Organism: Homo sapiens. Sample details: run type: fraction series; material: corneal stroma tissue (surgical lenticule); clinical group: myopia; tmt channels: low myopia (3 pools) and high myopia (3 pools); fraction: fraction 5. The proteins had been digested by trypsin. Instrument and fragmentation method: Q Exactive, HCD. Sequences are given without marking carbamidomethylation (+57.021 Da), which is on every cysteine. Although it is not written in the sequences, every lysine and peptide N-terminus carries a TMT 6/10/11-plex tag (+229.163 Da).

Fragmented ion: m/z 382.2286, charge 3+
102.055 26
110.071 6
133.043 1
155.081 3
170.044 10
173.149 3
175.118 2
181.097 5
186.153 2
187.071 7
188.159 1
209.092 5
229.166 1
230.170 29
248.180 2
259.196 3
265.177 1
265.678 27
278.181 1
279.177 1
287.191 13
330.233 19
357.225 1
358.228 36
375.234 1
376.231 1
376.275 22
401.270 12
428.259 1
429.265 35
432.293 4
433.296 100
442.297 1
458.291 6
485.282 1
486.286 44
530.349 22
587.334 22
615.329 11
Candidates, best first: {"GAAGEPGK": 0.99}
Calculated mass: 1143.6654 Da
Precursor error: -1.2 ppm
Explained intensity: 89%
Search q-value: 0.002
Protein match: Collagen alpha-1(I) chain (COL1A1, P02452)
Protein's organism: Homo sapiens
Fragment annotation: [(376.275, "y1"), (433.296, "y2"), (530.349, "y3"), (265.678, "y3(2+)"), (287.191, "b1"), (358.228, "b2"), (429.265, "b3"), (486.286, "b4"), (615.329, "b5"), (259.196, "a1"), (330.233, "a2"), (401.270, "a3"), (458.291, "a4"), (587.334, "a5"), (155.081, "internal-PG"), (187.071, "internal-GE"), (102.055, "immonium E"), (230.170, "tag ion")]